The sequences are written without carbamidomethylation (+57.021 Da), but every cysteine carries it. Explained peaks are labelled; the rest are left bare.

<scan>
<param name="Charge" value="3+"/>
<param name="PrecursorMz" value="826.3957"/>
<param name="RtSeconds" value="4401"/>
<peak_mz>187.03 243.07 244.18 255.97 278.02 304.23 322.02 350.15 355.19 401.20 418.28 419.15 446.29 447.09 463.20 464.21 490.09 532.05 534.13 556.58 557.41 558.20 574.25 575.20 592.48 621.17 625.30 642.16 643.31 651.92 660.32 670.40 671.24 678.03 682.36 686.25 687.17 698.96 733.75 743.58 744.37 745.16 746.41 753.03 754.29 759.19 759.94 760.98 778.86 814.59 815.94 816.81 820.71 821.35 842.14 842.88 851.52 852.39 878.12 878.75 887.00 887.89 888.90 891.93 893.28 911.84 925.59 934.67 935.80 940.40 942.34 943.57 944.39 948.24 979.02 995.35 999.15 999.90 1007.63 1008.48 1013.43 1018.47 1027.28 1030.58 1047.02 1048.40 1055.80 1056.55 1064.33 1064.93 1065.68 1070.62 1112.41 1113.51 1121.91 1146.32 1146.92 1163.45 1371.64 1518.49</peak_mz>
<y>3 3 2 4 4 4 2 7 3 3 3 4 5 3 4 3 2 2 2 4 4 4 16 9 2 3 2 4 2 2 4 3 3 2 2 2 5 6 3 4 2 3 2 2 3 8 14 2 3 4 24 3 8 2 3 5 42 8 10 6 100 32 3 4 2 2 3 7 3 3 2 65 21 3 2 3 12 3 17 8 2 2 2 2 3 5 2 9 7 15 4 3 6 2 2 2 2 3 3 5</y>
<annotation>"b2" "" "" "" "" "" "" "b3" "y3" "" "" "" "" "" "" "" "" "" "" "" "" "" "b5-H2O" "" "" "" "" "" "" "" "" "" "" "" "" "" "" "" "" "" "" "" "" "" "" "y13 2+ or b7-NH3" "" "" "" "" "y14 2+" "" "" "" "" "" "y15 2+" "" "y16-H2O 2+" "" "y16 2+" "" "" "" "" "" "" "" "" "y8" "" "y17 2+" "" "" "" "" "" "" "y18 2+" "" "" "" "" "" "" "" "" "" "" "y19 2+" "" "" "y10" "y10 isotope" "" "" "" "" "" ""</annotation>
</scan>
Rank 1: EGYNQIAAIFEETAGNEREHAK
Reliability: high
Alternatives: n/a
PTMs: none
Theoretical neutral mass: 2476.1619 Da
Precursor mass error: +1.4 ppm
Matched intensity: 47%
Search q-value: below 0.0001
Species: Filifactor alocis
Measured neutral mass: 2476.165 Da

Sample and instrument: This one is from Filifactor alocis. Recorded for this sample: material: cells; medium: fastidious anaerobe agar; time: 3 days; extract: tryptic digest (PreOmics iST). Proteins were digested with trypsin. Instrument: Orbitrap Fusion, HCD. MS2 resolution: low (0.5 m/z tolerance).